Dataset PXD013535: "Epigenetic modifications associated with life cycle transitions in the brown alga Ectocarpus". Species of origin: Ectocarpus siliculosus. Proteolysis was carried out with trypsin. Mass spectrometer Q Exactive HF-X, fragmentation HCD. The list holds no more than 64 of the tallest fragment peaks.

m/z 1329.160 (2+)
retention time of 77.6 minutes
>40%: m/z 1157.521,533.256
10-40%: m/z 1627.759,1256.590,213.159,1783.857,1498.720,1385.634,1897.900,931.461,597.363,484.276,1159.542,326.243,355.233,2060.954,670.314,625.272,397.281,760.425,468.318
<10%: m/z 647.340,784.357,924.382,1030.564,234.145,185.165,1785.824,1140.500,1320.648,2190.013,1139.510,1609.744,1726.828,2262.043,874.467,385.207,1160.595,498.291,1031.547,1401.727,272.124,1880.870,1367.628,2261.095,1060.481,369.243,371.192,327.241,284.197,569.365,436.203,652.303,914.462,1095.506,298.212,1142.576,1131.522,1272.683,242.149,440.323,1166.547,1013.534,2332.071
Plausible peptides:
- VLIAAEYNGVELEVPEFNHPSDSK (confidence 99%)
Modifications: none
Chemical formula: C119H181N29O40
Calculated mass: 2656.3021 Da
Share of listed intensity explained: 79%
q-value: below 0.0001
Protein: Eukaryotic elongation factor-1 B gamma (EEF1Bgamma, D7G6C4)
Species: Ectocarpus siliculosus
Observed mass: 2656.305 Da
Stretches of unproven order: V1-L2, P15-F17, S21-D22, S23-K24
Assigned peaks: y10 at 1157.521 | y5 at 533.256 | y14 at 1627.759 | y11 at 1256.590 | b2 at 213.159 | y16 at 1783.857 | y13 at 1498.720 | y12 at 1385.634 | y17 at 1897.900 | b6 at 597.363 | b3 at 326.243 | y18 at 2060.954 | y6 at 670.314 | int(PEFNH) at 625.272 | b4 at 397.281 | b7 at 760.425 | b5 at 468.318 | y7 at 784.357 | b10 at 1030.564 | y2 at 234.145 | a2 at 185.165 | y10-NH3 at 1140.500 | precursor-NH3++ at 1320.648 | y19 at 2190.013 | y10-H2O at 1139.510 | y14-H2O at 1609.744 | y15 at 1726.828 | b8 at 874.467 | int(IAAE) at 385.207 | b13 at 1401.727 | int(AAE) at 272.124 | y17-NH3 at 1880.870 | y12-H2O at 1367.628 | a6 at 569.365 | y4 at 436.203 | y6-H2O at 652.303 | b9-NH3 at 914.462 | y19++ at 1095.506 | int(LIA) at 298.212 | b11-NH3 at 1142.576 | b12 at 1272.683 | a5 at 440.323 | y21++ at 1166.547 | b10-NH3 at 1013.534 | y21 at 2332.071